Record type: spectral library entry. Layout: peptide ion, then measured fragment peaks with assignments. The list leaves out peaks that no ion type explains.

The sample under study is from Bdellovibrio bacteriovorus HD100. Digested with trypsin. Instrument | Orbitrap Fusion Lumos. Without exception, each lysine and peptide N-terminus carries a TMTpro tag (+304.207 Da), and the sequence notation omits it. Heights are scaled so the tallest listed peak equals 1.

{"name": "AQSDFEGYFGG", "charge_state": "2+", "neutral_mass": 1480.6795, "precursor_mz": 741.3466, "productMz": [120.080,136.075,205.096,277.118,280.128,305.214,334.139,376.252,504.310,688.359,689.341,706.368,732.341,825.441,835.429,853.435,954.484,982.477,1021.498,1022.478,1039.499,1174.567,1202.562], "I": [0.77,0.64,0.11,0.08,0.18,0.11,0.07,0.17,0.22,0.03,0.03,0.95,0.02,0.07,0.02,0.33,0.06,0.28,0.04,0.03,1.00,0.16,0.15], "assignment": ["Imm-F","Imm-Y","int FG","int FE","y3","intact tag","int FEG","b1","b2","b4-18","b4-17","b4","precursor-18^2","a5","b5-18","b5","a6","b6","b7-18","b7-17","b7","a8","b8"]}
Reliability: 99%

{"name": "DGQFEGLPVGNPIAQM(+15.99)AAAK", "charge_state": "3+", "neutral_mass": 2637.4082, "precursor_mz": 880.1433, "productMz": [305.214,368.192,420.241,451.320,522.356,593.394,605.320,610.849,664.432,747.469,752.393,811.468,842.466,938.456,946.570,1023.542,1051.536,1247.655,1304.688,1418.712,1419.726], "I": [0.09,0.28,0.11,0.59,0.32,0.39,0.20,0.11,0.32,0.16,0.16,0.13,0.16,0.47,0.15,0.18,1.00,0.10,0.10,0.09,0.10], "assignment": ["intact tag","int PVGN","b1","y1","y2","y3","b3","y9^2","y4","y5-64","b4","y5","y14-17^2","b6","y7-64","a7","b7","b9","b10","b11","b11 13C"]}
Reliability: 99%

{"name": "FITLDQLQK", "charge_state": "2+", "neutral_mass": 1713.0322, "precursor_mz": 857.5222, "productMz": [244.092,305.214,357.177,424.288,451.319,452.282,458.222,537.374,561.366,562.353,565.366,579.377,638.424,648.400,666.413,692.462,751.501,761.487,779.498,802.509,803.493,820.519,848.520,849.010,894.524,918.523,935.544,994.582,1022.582,1048.633,1107.668,1132.657,1135.666,1149.676,1235.735,1245.720,1262.760,1263.728], "I": [0.04,0.33,0.06,0.27,0.75,1.00,0.03,0.11,0.04,0.13,0.58,0.56,0.04,0.09,0.50,0.39,0.08,0.09,0.32,0.05,0.20,0.54,0.14,0.19,0.83,0.05,0.35,0.12,0.58,0.22,0.03,0.04,0.45,0.34,0.03,0.03,0.24,0.29], "assignment": ["int DQ","intact tag","int LDQ","a1","y1","b1","int TLDQ","a2","y2-18","y2-17","b2","y2","a3","b3-18","b3","y3","a4","b4-18","b4","y4-18","y4-17","y4","precursor-18^2","precursor-17^2","b5","y5-17","y5","a6","b6","y6","a7","y7-17","b7","y7","a8","b8-18","y8","b8"]}
Reliability: 99%

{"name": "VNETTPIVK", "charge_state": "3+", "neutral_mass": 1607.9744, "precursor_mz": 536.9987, "productMz": [183.149,211.144,305.214,376.287,380.766,404.283,451.320,518.326,550.388,619.373,647.368,663.473,720.421,730.406,748.415,760.525,821.463,831.452,849.463,861.567], "I": [0.38,0.19,0.10,0.08,0.12,0.28,0.69,0.34,1.00,0.08,0.33,0.22,0.04,0.17,0.21,0.29,0.06,0.17,0.18,0.01], "assignment": ["int PI-28","int PI","intact tag","a1","y4^2","b1","y1","b2","y2","a3","b3","y3","a4","b4-18","b4","y4","a5","b5-18","b5","y5"]}
Reliability: 99%